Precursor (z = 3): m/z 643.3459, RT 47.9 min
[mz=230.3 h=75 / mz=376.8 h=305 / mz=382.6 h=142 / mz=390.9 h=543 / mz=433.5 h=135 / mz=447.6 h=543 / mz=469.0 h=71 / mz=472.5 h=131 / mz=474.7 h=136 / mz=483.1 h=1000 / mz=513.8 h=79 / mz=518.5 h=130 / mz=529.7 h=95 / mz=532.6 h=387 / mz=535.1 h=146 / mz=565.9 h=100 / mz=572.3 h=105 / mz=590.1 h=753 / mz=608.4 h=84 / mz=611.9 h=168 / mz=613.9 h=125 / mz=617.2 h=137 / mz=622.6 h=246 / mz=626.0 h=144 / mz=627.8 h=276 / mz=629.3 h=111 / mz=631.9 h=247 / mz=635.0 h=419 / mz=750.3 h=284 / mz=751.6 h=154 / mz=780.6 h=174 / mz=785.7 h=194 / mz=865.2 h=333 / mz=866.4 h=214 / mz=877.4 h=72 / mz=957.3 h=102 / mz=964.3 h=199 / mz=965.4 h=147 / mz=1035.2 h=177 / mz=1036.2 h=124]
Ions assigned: 390.9 -> b5²⁺ | 433.5 -> y7²⁺ | 447.6 -> b6²⁺ | 483.1 -> y8²⁺ or b7²⁺ | 518.5 -> y9²⁺ | 532.6 -> b8²⁺ | 572.3 -> b3 | 590.1 -> b9²⁺ | 617.2 -> y5-H2O | 635.0 -> y5 | 750.3 -> y6 | 785.7 -> b12²⁺ | 865.2 -> y7 | 877.4 -> b14²⁺ | 964.3 -> y8 or b7 | 1035.2 -> y9 | 1036.2 -> y9 iso1
Candidate: [TMT6plex]-RGEAHLAVN[Deamidated]DFELAR - 0.95
Modified residues: a TMT 6/10/11-plex tag on the N-terminus and deamidation on N9
Chemical formula: C81[13C]4H135N24[15N]O26
Theoretical neutral mass: 1927.0115 Da
Error: +2.3 ppm
Intensity explained: 61%
Backbone bonds with an ion: 8 of 14
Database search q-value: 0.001
Source protein: Peptidyl-prolyl cis-trans isomerase FKBP4 (FKBP4, Q02790)
Location: 359-373
Protein's organism: Homo sapiens

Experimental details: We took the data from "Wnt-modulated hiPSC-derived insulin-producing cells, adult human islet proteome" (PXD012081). Taxonomy: Homo sapiens. Recorded for this sample: run type: fraction series; material: hiPSC-derived pancreatic endocrine cells and adult pancreatic islets (mixed in TMT pool); extract: basic pH reversed-phase peptide fraction. The protease here was trypsin. Instrument: Orbitrap Fusion; fragmentation: CID. Fragment tolerance: 0.5 m/z.